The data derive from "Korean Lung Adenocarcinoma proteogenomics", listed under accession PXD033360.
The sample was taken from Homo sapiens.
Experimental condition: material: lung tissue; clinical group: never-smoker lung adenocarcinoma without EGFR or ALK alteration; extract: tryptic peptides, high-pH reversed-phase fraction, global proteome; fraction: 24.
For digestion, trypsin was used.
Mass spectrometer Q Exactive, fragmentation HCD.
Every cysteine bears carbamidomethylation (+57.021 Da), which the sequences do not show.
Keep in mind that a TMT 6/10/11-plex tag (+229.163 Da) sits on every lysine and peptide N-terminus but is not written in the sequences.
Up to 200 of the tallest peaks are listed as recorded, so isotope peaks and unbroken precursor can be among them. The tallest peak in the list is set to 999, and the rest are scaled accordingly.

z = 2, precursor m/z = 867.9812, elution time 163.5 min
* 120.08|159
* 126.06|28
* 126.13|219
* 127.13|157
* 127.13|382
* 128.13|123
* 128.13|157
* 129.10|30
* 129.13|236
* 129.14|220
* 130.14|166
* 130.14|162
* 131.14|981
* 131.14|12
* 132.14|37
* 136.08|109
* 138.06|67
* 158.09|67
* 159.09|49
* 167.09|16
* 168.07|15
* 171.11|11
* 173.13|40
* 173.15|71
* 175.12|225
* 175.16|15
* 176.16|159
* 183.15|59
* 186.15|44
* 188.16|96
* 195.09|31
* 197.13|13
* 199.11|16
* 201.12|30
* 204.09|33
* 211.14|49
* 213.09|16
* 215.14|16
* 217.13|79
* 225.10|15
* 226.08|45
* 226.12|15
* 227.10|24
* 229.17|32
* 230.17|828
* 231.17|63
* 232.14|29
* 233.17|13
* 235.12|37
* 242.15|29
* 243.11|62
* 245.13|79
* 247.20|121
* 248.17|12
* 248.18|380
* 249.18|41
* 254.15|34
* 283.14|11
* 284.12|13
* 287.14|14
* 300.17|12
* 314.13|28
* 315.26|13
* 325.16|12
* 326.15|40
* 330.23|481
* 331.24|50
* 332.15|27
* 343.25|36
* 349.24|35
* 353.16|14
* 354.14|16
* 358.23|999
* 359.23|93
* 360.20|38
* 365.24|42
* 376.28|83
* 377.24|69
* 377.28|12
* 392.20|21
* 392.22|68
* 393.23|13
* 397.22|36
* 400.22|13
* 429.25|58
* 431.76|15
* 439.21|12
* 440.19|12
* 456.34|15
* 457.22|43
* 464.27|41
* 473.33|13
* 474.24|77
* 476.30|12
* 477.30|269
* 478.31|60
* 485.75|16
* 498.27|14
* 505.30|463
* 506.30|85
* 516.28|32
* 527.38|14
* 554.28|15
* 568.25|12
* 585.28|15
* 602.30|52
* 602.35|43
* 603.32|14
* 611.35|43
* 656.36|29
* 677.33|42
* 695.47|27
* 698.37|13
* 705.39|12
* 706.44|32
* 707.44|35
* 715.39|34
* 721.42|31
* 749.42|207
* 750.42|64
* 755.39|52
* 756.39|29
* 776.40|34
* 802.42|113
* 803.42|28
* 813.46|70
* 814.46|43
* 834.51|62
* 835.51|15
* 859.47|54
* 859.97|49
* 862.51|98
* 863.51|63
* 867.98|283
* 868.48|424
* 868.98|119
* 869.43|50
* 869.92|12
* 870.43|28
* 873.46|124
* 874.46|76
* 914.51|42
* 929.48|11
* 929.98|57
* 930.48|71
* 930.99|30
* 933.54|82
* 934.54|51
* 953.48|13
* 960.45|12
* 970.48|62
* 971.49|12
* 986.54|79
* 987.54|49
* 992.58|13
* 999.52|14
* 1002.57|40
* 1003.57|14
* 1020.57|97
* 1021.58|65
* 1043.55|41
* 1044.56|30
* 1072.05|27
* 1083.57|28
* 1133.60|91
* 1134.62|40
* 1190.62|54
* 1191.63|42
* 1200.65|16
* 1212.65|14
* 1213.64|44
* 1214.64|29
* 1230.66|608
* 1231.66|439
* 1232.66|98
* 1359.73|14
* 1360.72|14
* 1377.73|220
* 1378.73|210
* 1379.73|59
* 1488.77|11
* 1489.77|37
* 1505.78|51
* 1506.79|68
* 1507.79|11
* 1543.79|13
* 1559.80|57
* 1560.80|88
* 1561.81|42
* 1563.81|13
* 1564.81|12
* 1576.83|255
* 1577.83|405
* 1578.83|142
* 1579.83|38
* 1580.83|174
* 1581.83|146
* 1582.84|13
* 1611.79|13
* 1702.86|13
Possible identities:
1) QFPFLASIQNQGR [confident, 99%]
Mods: only the fixed ones
Bond coverage: 12 of 12
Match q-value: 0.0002
Protein: Azurocidin (AZU1, P20160)
Protein positions: 37-49
Organism: Homo sapiens
Precursor neutral mass: 1733.948 Da
Stretches of unproven order: none
What each peak is: y1 +R 175.12, y2 +G 232.14, y3 +Q 360.20, y4 +N 474.24, y5 +Q 602.30, y6 +I 715.39, y7 +S 802.42, y8 +A 873.46, y9 +L 986.54, y10 +F 1133.60, y11 +P 1230.66, y12 +F 1377.73, b1 +Q 358.23, b2 +F 505.30, b3 +P 602.35, b4 +F 749.42, b5 +L 862.51, b6 +A 933.54, b7 +S 1020.57, y1-NH3 158.09, y4-NH3 457.22, y5-NH3 585.28, y11-H2O 1212.65, y11-NH3 1213.64, b7-H2O 1002.57, a1 330.23, a2 477.30, a4 721.42, a5 834.51, a7 992.58, prec-NH3²⁺ 859.47, prec²⁺ 867.98, int(SI-CO) 173.13, int(SI) 201.12, int(FP-CO) 217.13, int(IQ) 242.15, int(QN) 243.11, int(FP) 245.13, int(FPF) 392.20, int(ASIQ) 400.22, int(PFLA) 429.25, int(PFLAS) 516.28, F immonium 120.08, tag ion 230.17, tag reporter 126.13, tag reporter 127.13, tag reporter 127.13, tag reporter 128.13, tag reporter 128.13, tag reporter 129.13, tag reporter 129.14, tag reporter 130.14, tag reporter 130.14, tag reporter 131.14, tag reporter 131.14, tag reporter+i 132.14, tag ion+i 231.17, a1+i 331.24, b1+i 359.23, a2+i 478.31, b2+i 506.30, b4+i 750.42, y7+i 803.42, a5+i 835.51, prec-NH3²⁺+i 859.97, b5+i 863.51, prec²⁺+i 868.48, prec²⁺+2i 868.98, y8+i 874.46, b6+i 934.54, y9+i 987.54, b7-H2O+i 1003.57, b7+i 1021.58, y11-NH3+i 1214.64, y11+i 1231.66, y11+2i 1232.66, y12+i 1378.73, y12+2i 1379.73